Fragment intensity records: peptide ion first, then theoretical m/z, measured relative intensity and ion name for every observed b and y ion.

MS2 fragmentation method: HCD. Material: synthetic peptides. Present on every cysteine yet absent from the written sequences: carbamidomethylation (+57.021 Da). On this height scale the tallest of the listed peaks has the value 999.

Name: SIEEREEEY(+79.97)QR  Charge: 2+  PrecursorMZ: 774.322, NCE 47
175.119 999 y1+
201.123 589 b2+
303.178 140 y2+
330.166 130 b3+
546.207 220 y3+
615.310 120 b5+
675.250 180 y4+
744.352 60 b6+
873.395 160 b7+
933.335 60 y6+
1002.437 150 b8+

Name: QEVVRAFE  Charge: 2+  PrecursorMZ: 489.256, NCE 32
148.060 258 y1+
258.108 97 b2+
295.129 113 y2+
357.177 32 b3+
360.706 32 y6++
415.730 161 b7++
522.267 500 y4+
621.336 741 y5+
683.383 16 b6+
720.404 999 y6+
830.452 16 b7+
849.446 193 y7+

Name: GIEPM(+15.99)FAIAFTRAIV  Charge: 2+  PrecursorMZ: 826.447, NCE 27
171.113 70 b2+
231.170 10 y2+
300.155 30 b3+
458.309 20 y4+
559.356 50 y5+
676.873 999 y12++
691.312 20 b6+
706.425 90 y6+
711.366 40 b13++
741.395 20 y13++
762.349 30 b7+
767.908 40 b14++
777.462 180 y7+
875.433 30 b8+
890.546 110 y8+
946.470 10 b9+
961.583 70 y9+
1108.651 70 y10+
1352.740 90 y12+

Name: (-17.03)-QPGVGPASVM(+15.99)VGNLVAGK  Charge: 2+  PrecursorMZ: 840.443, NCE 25
147.113 150 y1+
204.134 340 y2+
275.171 619 y3+
365.182 360 b4+
374.240 190 y4+
422.203 579 b5+
487.324 90 y5+
519.256 180 b6+
590.293 420 b7+
629.845 539 y13++
658.356 999 y14++
677.325 70 b8+
707.890 80 y15++
736.401 290 y16++
757.457 180 y8+
776.394 160 b9+
904.492 509 y9+
923.429 100 b10+
1003.560 220 y10+
1022.498 70 b11+
1090.593 500 y11+
1161.630 50 y12+
1258.682 390 y13+
1306.646 180 b14+
1315.704 330 y14+

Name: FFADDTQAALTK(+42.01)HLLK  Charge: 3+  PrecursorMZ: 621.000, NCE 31
147.113 629 y1+
260.197 310 y2+
295.144 430 b2+
366.181 80 b3+
373.281 100 y3+
510.340 150 y4+
633.382 100 y11++
680.445 290 y5+
690.896 140 y12++
748.409 170 y13++
781.493 869 y6+
783.928 899 y14++
857.462 320 y15++
894.577 829 y7+
965.614 979 y8+
1036.651 999 y9+
1164.710 120 y10+

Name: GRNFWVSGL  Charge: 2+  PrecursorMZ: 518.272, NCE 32
132.102 799 y1+
189.123 909 y2+
214.130 50 b2+
276.155 470 y3+
328.173 70 b3+
331.164 140 b5++
375.224 40 y4+
380.698 40 b6++
424.214 30 b7++
452.725 20 b8++
475.241 270 b4+
561.303 10 y5+
661.320 999 b5+
760.389 999 b6+
847.421 519 b7+
904.442 400 b8+